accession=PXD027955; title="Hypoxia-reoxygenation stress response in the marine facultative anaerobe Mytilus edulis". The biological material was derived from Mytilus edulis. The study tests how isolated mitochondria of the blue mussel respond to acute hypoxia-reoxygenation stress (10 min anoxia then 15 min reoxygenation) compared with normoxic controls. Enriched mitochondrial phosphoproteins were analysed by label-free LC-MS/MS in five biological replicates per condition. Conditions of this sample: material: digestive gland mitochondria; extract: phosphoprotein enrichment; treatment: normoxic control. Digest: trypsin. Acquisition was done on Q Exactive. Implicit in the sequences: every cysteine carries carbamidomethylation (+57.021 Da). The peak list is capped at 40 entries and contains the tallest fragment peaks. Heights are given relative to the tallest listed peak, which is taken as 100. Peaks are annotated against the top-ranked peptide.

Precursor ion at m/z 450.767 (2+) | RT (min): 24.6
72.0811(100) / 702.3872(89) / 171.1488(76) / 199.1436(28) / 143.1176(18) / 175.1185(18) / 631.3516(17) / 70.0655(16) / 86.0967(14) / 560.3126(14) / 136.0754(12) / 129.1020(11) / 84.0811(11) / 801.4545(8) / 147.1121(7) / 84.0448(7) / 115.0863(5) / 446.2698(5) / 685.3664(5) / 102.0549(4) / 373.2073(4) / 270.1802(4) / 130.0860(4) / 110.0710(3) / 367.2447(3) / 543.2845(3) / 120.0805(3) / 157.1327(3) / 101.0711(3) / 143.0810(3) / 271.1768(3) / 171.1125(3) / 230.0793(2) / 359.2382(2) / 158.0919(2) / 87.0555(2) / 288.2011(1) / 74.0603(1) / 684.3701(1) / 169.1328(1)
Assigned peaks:
- immonium V, 72.0811
- immonium L/I, 86.0967
- immonium N, 87.0555
- internal-AA-CO, 115.0863
- internal-AA, 143.0810
- internal-VA-CO, 143.1176
- y1-NH3, 158.0919
- internal-VA, 171.1125
- a2, 171.1488
- y1, 175.1185
- b2, 199.1436
- b3, 270.1802
- y2-NH3, 271.1768
- y2, 288.2011
- y3, 359.2382
- y4, 446.2698
- y5-NH3, 543.2845
- y5, 560.3126
- y6, 631.3516
- y7-H2O, 684.3701
- y7-NH3, 685.3664
- y7, 702.3872
- y8, 801.4545
Peptide: VVAANSALR (99%)
PTMs: none; Elemental formula: C38H69N13O12; Theoretical neutral mass: 899.5189 Da; Matched intensity: 81%; Cleavages seen: 8 of 8